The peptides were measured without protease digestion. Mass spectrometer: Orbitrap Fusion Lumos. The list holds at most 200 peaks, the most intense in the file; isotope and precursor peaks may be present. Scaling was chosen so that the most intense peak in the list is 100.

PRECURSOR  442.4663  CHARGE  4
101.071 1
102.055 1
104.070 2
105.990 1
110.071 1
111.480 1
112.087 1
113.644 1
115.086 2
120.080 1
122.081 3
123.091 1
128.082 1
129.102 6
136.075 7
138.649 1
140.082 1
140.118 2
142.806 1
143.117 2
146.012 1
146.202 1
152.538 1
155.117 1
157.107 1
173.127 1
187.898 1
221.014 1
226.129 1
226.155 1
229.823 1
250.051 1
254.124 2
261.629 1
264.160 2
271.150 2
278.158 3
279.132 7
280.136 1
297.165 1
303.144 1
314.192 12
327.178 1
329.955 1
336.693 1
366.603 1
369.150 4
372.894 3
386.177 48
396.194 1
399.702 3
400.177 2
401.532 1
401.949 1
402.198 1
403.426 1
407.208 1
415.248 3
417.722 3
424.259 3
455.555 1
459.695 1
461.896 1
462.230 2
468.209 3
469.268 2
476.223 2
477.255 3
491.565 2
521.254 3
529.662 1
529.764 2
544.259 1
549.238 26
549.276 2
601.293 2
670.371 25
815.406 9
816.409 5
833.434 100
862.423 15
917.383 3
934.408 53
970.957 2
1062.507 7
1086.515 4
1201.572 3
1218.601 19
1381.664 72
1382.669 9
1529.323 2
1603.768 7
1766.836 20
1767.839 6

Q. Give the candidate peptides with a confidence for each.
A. RNDYRNDQRNRPY (confident)

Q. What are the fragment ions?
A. Q immonium (101.071), R-NH3 immonium (112.087), Y immonium (136.075), b2-NH3 (254.124), b2 (271.150), y2 (279.132), y2 iso1 (280.136), b3-NH3 (369.150), b3 (386.177), b4 (549.238), y4 (549.276), y9-NH3 2+ (601.293), y6 (833.434), b7-NH3 (917.383), b7 (934.408), y8 (1062.507), y9-NH3 (1201.572), y9 (1218.601), y10 (1381.664), y10 iso1 (1382.669), p (1766.836), p iso1 (1767.839)

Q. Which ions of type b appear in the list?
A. b2, b3, b4 and b7.